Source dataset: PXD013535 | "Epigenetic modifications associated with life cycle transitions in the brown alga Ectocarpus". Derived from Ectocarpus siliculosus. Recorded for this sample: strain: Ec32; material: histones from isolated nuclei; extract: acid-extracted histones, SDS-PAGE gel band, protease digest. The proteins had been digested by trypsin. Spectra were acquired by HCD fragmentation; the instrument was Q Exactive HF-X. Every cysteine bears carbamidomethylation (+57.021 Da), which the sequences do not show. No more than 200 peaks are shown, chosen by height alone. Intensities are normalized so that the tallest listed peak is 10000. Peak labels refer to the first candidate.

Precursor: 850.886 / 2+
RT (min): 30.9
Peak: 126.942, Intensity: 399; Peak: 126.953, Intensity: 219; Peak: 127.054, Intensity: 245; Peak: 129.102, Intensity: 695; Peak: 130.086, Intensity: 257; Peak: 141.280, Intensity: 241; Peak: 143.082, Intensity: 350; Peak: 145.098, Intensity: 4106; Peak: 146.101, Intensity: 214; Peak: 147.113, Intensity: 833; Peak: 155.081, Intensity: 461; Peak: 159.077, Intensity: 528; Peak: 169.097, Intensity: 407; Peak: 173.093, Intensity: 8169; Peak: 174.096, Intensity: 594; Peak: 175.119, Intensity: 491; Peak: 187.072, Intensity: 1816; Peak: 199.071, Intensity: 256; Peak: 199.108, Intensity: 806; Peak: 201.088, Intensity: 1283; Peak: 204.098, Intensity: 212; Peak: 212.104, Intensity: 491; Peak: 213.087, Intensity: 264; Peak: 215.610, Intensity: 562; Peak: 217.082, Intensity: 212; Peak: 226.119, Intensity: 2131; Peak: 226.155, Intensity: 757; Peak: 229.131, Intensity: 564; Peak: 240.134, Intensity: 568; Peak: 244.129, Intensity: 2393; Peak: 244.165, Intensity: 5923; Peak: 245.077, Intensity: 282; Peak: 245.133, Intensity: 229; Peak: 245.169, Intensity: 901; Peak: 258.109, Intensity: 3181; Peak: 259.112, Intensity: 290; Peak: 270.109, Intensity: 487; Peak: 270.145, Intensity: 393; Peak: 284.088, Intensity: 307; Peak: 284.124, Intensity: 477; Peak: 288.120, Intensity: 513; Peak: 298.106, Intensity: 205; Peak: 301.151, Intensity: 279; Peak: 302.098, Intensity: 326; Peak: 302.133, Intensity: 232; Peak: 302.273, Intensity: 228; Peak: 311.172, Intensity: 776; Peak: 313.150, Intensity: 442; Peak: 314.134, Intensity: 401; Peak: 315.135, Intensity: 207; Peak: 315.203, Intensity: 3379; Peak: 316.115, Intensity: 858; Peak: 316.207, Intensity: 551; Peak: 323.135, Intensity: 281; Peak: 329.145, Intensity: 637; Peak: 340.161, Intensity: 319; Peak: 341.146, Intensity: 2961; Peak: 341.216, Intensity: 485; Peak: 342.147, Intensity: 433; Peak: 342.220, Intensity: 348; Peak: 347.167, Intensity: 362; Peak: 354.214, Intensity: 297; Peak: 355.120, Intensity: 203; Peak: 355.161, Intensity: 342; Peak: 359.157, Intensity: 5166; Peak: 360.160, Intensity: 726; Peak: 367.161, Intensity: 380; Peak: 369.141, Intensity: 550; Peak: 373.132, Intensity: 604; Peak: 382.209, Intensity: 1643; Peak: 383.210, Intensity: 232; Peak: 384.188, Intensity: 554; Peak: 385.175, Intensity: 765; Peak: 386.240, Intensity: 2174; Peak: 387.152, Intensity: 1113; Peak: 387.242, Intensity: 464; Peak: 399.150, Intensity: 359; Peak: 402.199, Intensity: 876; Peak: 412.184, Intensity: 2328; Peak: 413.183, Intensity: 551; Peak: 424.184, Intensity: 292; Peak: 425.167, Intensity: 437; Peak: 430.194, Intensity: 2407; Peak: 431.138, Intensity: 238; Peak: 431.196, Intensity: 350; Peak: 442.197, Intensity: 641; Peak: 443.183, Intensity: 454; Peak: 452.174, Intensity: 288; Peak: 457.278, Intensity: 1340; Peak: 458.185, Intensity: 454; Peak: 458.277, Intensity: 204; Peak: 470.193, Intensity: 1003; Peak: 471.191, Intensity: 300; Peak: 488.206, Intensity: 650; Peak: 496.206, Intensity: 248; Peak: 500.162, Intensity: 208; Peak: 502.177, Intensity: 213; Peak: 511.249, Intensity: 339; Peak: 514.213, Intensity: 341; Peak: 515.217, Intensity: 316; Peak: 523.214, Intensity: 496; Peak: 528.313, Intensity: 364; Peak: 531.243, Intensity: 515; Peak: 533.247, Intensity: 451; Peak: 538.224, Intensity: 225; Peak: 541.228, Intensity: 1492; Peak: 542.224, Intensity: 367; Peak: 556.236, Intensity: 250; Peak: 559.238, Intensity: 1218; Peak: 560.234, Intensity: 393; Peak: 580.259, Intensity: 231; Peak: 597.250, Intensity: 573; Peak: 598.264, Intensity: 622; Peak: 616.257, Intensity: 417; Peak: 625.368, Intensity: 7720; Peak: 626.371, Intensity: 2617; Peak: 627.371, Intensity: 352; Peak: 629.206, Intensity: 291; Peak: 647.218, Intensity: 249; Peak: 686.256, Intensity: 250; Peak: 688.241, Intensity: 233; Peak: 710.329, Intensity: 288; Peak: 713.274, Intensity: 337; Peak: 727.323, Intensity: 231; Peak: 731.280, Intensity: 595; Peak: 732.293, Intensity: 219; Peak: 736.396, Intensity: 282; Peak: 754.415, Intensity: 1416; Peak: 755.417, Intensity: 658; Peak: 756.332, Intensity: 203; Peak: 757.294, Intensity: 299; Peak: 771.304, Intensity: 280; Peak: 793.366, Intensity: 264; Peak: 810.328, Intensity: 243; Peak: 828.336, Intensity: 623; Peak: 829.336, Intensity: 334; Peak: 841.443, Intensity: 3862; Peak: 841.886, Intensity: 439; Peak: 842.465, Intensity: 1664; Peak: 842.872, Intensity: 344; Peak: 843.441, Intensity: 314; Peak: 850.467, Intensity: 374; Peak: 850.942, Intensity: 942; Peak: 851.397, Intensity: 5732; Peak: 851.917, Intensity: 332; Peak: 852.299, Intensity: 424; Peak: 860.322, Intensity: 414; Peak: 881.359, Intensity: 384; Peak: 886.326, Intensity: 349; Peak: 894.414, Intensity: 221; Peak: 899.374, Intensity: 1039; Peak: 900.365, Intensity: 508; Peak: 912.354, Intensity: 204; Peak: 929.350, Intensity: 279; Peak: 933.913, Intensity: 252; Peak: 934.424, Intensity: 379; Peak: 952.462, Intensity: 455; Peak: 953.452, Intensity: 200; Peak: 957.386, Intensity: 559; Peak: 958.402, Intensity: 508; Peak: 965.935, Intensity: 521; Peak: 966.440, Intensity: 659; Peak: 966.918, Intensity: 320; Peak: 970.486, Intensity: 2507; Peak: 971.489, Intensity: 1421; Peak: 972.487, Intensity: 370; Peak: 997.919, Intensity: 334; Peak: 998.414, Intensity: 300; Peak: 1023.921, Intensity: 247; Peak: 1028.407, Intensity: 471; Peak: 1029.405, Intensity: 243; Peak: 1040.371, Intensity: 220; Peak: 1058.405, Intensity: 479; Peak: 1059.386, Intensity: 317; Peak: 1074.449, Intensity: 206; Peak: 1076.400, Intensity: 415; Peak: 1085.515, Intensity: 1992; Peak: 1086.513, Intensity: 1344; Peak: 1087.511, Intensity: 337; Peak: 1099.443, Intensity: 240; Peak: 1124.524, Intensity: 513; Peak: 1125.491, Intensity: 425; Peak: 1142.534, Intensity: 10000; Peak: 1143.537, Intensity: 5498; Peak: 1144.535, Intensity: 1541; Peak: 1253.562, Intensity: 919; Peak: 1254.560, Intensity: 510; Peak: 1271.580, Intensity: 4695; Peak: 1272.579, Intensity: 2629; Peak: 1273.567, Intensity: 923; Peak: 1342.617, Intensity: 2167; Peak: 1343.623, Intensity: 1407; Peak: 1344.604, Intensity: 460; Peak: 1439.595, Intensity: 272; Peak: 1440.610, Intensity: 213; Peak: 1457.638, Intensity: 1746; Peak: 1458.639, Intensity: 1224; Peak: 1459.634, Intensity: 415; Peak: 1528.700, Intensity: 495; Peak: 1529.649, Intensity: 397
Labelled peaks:
  1142.534 y12
  173.093 b2
  625.368 y7
  244.165 y2
  1143.537 y12 13C
  359.157 b4
  1271.580 y13
  145.098 a2
  841.443 y9
  315.203 y3
  258.109 internal AAD
  341.146 b4-H2O
  1272.579 y13 13C
  626.371 y7 13C
  970.486 y10
  430.194 b5
  244.129 b3
  412.184 b5-H2O
  386.240 y4
  1342.617 y14
  226.119 b3-H2O
  1085.515 y11
  187.072 internal AD
  1457.638 y15
  382.209 internal PAAAA
  1144.535 y12 13C2
  541.228 b6-H2O
  971.489 y10 13C
  754.415 y8
  1343.623 y14 13C
  1086.513 y11 13C
  457.278 y5
  201.088 internal AE
  1458.639 y15 13C
  559.238 b6
  387.152 internal ADAE
  1253.562 y13-H2O
  245.169 y2 13C
  402.199 a5
  316.115 internal DAE
  147.113 y1
  311.172 internal PAAA
  385.175 internal SEPA
  226.155 y2-H2O
  360.160 b4 13C
  129.102 y1-H2O
  755.417 y8 13C
  329.145 internal AADA
  731.280 b8
  174.096 b2 13C
  240.134 internal PAA
  316.207 y3 13C
  413.183 b5-H2O 13C
  159.077 internal AD-CO
  531.243 a6
  1124.524 y12-H2O
  1254.560 y13-H2O 13C
  1058.405 b11-H2O
  387.242 y4 13C
  155.081 b2-H2O
  841.886 precursor-H2O++
  342.147 b4-H2O 13C
  616.257 b7
  1076.400 b11
  1459.634 y15 13C2
  860.322 b9
  169.097 internal PA
  314.134 internal SEP
  972.487 y10 13C2
  528.313 y6
  627.371 y7 13C2
  431.196 b5 13C
  143.082 internal AA
  713.274 b8-H2O
  1087.511 y11 13C2
  302.098 internal EGD
  284.088 internal EGD-H2O
  259.112 internal AAD 13C
  245.077 internal DE
  736.396 y8-H2O
  929.350 b10-H2O
  1439.595 b16-H2O
  130.086 y1-NH3
  199.071 internal ES-H2O
  431.138 internal EGDE
  383.210 internal PAAAA 13C
  245.133 b3 13C
  146.101 a2 13C
  1440.610 b16-H2O 13C
  217.082 internal ES
  298.106 internal DAE-H2O
  458.277 y5 13C
  756.332 y16-NH3++
  953.452 y10-NH3
Hits:
1. TAADAEGDESEPAAAAPK: 99%
Chemical formula: C69H109N19O31
Matched intensity: 74%
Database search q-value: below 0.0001
Protein: W2 domain-containing protein (Esi_0163_0043, D7FM33)
Residues: 146-163
Protein's organism: Ectocarpus siliculosus